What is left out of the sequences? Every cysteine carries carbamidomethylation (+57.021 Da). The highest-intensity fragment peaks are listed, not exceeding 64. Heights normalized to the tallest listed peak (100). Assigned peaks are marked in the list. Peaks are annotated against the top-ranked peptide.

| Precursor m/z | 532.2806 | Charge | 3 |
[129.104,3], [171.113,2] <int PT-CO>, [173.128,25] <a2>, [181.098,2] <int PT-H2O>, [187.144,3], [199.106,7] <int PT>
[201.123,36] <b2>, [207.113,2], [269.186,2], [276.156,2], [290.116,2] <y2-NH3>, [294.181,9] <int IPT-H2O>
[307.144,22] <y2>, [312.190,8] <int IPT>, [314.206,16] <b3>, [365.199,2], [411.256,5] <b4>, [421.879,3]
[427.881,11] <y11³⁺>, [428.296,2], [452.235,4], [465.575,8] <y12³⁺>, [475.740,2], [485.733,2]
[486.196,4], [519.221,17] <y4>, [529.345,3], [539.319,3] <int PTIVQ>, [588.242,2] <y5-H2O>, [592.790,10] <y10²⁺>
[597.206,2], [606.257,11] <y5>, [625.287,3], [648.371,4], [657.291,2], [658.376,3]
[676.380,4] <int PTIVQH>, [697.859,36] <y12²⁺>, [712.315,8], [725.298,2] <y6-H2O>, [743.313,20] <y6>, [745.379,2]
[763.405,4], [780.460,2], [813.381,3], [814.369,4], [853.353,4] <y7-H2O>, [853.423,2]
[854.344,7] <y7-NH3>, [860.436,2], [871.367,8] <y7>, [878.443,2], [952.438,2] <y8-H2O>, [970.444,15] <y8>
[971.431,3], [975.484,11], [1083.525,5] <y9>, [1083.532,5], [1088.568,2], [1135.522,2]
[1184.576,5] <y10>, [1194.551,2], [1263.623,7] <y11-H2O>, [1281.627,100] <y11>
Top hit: SIIPTIVQHSPDCK [confident]
Modifications: only the fixed ones; Molecular formula: C69H115N19O22S; Theoretical neutral mass: 1593.8185 Da; Error: +0.9 ppm; Share of listed intensity explained: 80%; Backbone bonds with an ion: 10 of 13; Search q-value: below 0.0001; Measured neutral mass: 1593.820 Da; Residues whose order the peaks leave open: S1-I2, P11-D12, C13-K14

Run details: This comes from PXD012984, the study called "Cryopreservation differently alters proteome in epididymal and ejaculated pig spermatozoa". Sample organism: Sus scrofa domesticus. The sample: material: spermatozoa. Proteins were digested with trypsin. MS instrument: TripleTOF 5600.